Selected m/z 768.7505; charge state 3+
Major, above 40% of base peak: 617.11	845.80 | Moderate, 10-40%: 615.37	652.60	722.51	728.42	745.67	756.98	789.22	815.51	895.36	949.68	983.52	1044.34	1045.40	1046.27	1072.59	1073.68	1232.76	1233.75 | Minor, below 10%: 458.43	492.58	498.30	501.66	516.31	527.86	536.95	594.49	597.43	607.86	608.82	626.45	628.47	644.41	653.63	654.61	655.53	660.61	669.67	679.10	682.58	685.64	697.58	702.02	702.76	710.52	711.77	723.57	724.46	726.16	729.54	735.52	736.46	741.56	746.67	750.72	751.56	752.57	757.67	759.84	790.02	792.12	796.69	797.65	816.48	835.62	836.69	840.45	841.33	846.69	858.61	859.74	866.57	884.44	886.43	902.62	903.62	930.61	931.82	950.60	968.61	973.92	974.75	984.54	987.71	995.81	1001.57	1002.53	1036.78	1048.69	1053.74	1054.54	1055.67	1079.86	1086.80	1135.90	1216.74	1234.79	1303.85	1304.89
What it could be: {"DVTEAVLSSVAPSVNLDYILAK": "99%"}
Formula: C103H170N24O35
Calculated mass: 2303.2260 Da
Share of listed intensity explained: 65%
Cleavages seen: 12 of 21
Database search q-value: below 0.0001
Precursor neutral mass: 2303.230 Da
Stretches of unproven order: D1-E4, S9-V10, P12-S13, D17-L20, A21-K22
Ion assignments: 498.30 b5-H2O, 516.31 b5, 536.95 b11++, 615.37 b6, 617.11 y11++, 652.60 y12++, 722.51 y6, 723.57 y6 13C, 728.42 b7, 729.54 b7 13C, 745.67 y14++, 789.22 y15++, 815.51 b8, 816.48 b8 13C, 835.62 y7, 836.69 y7 13C, 845.80 y16++, 895.36 y17++, 930.61 y18++, 949.68 y8, 950.60 y8 13C, 983.52 b10-H2O, 984.54 b10-H2O 13C, 1001.57 b10, 1002.53 b10 13C, 1044.34 b20++, 1048.69 y9, 1054.54 b11-H2O, 1055.67 b11-H2O 13C, 1072.59 b11, 1073.68 b11 13C, 1232.76 y11, 1233.75 y11 13C, 1303.85 y12, 1304.89 y12 13C

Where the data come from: Species listed for the study: Bathymodiolus thermophilus and Bathymodiolus azoricus. Proteins were proteolysed with trypsin. Fragments were measured at unit resolution, so match them within 0.5 m/z.